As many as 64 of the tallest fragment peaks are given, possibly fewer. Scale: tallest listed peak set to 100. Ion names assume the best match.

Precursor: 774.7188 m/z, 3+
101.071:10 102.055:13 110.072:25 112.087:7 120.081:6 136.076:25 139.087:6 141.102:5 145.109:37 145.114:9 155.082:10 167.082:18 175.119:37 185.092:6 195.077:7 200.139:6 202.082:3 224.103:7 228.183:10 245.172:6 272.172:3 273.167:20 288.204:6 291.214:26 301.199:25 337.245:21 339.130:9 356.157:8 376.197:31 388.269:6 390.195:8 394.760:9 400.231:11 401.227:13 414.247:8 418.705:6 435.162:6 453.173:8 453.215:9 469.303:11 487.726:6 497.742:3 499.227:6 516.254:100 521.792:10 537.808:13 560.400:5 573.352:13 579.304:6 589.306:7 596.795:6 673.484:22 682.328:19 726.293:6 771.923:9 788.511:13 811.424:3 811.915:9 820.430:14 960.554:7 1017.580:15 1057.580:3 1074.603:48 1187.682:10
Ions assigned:
y1 +R 175.12
y2 +L 288.20
y3 +K[iTRAQ4plex] 560.40
y4 +L 673.48
y4²⁺ 337.25
y5 +D 788.51
y5²⁺ 394.76
y7 +GD 960.55
y8 +G 1017.58
y9 +G 1074.60
y9²⁺ 537.81
y10 +L 1187.68
y14²⁺ 771.92
b1 +[iTRAQ4plex]-Q 273.17
b2 +Q 401.23
b3 +D 516.25
y9-NH3 1057.58
b3-NH3 499.23
b5-H3PO4 682.33
a1 245.17
internal PG 155.08
internal SN 202.08
internal PGSN 356.16
Imm-Q 101.07
Imm-R-NH3 112.09
tag ion 145.11
Assignment: [iTRAQ4plex]-QQDPS[Phospho]PGSNLGGGDDLK[iTRAQ4plex]LR
Confidence: 0.99
Modified residues: an iTRAQ 4-plex tag on the N-terminus, phosphorylation on S5 and an iTRAQ 4-plex tag on K17 | Calculated mass: 2321.1256 Da | Error: +3.8 ppm | Intensity explained: 54% | Taxon: Mus musculus

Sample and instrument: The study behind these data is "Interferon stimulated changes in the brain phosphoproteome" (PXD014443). The biological source of the sample is Mus musculus. Recorded for this sample: material: primary astrocytes; extract: singly phosphorylated peptides; fraction: 2. Proteins were cut into peptides with trypsin. The mass spectrometer was Q Exactive.